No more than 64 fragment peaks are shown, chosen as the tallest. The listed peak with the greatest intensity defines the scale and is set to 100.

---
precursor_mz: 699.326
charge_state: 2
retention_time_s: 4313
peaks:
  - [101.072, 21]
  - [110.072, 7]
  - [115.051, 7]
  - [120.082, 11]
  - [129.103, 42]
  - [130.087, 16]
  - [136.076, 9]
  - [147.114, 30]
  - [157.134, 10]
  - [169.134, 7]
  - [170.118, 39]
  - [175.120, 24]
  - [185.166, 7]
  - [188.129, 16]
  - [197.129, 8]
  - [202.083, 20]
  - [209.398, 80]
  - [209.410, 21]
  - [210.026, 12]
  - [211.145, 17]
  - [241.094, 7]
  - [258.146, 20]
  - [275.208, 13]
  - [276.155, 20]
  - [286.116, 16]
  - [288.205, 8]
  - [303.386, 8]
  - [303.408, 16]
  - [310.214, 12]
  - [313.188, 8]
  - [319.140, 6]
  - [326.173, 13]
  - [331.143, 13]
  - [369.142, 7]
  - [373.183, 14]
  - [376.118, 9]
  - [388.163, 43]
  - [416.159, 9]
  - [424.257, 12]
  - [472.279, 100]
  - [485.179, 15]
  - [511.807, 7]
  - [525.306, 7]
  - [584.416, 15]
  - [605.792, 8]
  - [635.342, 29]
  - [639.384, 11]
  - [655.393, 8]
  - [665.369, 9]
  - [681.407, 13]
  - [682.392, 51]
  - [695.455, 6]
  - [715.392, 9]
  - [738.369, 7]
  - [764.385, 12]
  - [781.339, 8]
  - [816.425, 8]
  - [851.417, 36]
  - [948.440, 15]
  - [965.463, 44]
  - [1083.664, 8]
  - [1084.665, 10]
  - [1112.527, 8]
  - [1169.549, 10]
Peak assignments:
115.05 → b2
120.08 → Imm-F
129.10 → y1-H2O
130.09 → y1-NH3
136.08 → Imm-Y
147.11 → y1
258.15 → y2-H2O
276.16 → y2
286.12 → b4
319.14 → int(NGF)
326.17 → int(PVE)
416.16 → b5-NH3
472.28 → y4
635.34 → y5
764.39 → y6
851.42 → y7
948.44 → y8-NH3
965.46 → y8
1112.53 → y9
1169.55 → y10
Hits:
  GGNGFNSEYPVEK | secure, 99%
PTMs: none | Chemical formula: C61H88N16O22 | Explained intensity: 41% | Backbone bonds with an ion: 10 of 12 | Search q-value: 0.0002 | Specificity: one end was not made by the enzyme | Order not fixed by the main ion series: P10-V11

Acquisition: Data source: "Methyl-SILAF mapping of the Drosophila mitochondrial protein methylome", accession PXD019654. This one is from Drosophila melanogaster. Digestion was done with trypsin. Fragmentation by HCD.